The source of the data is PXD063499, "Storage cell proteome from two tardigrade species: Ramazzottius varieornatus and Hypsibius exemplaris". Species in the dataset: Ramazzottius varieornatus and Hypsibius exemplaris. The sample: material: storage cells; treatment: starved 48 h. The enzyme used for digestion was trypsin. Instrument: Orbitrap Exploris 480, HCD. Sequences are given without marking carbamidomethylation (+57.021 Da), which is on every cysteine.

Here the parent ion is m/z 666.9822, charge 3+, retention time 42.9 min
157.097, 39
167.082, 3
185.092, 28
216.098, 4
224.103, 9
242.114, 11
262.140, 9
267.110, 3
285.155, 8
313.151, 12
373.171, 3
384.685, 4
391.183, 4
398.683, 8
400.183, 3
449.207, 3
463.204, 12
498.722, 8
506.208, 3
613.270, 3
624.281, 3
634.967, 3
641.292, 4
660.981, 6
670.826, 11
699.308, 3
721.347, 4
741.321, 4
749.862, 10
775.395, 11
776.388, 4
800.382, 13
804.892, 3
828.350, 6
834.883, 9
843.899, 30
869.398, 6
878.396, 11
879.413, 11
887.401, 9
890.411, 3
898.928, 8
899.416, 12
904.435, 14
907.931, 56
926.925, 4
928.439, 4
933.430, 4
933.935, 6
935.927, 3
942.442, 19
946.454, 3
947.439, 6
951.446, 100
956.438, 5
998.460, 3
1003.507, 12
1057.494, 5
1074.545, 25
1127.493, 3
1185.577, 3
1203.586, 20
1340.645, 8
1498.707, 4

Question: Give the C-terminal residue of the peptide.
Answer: K, lysine.

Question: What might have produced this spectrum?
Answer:
1. PSGASTGTHEAVELRDEDK (very strong)

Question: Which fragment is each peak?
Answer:
- y2+, 262.140
- y3+, 391.183
- y4+, 506.208
- y6+, 775.395
- y7+, 904.435
- y8+, 1003.507
- y9+, 1074.545
- y10+, 1203.586
- y11+, 1340.645
- y11++, 670.826
- y12++, 721.347
- y13+, 1498.707
- y13++, 749.862
- y14++, 800.382
- y15++, 843.899
- y16++, 879.413
- y17++, 907.931
- y18++, 951.446
- b2+, 185.092
- b3+, 242.114
- b4+, 313.151
- b5+, 400.183
- b9++, 398.683
- b10++, 463.204
- b11++, 498.722
- b16++, 804.892
- b17++, 869.398
- b18++, 926.925
- y3-H2O+, 373.171
- y10-H2O+, 1185.577
- y17-H2O++, 898.928
- y17-NH3++, 899.416
- y18-H2O++, 942.442
- b2-H2O+, 167.082
- b3-H2O+, 224.103
- b8-H2O+, 641.292
- a2+, 157.097
- a4+, 285.155
- p-H2O+++, 660.981
- internal-SGA, 216.098
- internal-HE, 267.110

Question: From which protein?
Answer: Enolase (RvY_19000-1, A0A1D1WAD3, Ramazzottius varieornatus), residues 36 to 54.

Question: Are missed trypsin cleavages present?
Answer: 1 in total, after R15.

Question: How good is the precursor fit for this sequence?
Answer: The calculated m/z is 666.9836, so the error is -2.1 ppm.